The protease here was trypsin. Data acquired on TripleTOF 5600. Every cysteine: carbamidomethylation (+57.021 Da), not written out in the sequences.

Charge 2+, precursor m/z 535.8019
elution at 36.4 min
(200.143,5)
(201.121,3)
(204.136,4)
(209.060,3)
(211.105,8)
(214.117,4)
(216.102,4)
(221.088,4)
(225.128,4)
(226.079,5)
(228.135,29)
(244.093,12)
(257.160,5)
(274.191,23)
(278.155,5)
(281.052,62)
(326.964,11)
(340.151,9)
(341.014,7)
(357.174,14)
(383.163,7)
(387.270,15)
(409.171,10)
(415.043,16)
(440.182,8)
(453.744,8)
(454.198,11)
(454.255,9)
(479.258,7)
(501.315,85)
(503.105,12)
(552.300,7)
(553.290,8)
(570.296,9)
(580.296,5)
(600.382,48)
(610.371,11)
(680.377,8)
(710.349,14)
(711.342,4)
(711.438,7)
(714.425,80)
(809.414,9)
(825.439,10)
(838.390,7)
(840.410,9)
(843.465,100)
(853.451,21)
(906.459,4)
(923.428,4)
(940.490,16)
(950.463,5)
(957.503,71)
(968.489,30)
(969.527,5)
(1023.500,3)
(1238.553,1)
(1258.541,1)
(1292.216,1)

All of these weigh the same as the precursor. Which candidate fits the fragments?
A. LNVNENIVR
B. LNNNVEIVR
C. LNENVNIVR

Option C, LNENVNIVR.

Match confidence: very strong, 99%
Peak assignments:
843.465  y(7)
501.315  y(4)
714.425  y(6)
957.503  y(8)
600.382  y(5)
228.135  b(2)
274.191  y(2)
940.490  y(8)-NH3
387.270  y(3)
357.174  b(3)
244.093  int(NE)
454.198  b(4)-NH3
340.151  b(3)-NH3
570.296  b(5)
211.105  b(2)-NH3
479.258  y(8)++
200.143  a(2)
257.160  y(2)-NH3
214.117  int(NV)